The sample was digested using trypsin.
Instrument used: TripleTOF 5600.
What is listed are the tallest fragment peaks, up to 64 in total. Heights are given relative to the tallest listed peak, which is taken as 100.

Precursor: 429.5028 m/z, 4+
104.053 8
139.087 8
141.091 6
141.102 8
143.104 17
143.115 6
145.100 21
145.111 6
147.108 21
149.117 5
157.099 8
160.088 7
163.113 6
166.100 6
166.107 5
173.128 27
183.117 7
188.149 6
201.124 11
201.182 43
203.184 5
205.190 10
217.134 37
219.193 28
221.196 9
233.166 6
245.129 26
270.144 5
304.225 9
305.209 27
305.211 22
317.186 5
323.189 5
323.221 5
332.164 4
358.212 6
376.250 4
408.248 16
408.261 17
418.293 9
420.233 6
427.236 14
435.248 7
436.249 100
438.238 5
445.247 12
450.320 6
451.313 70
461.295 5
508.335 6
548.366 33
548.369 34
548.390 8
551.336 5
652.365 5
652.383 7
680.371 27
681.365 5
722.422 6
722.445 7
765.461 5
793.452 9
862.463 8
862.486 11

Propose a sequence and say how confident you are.
[iTRAQ8plex]-MPFLSISSPK[iTRAQ8plex] 0.99

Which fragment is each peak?
436.249 b1
451.313 y1
548.369 y2
680.371 b3
305.211 cleaved tag
408.261 a1
862.486 b5-H2O
793.452 b4
104.053 immonium M
652.383 a3
722.422 y4
358.212 int PFL
765.461 a4

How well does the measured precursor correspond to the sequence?
Calc. m/z 429.5060, error -7.4 ppm.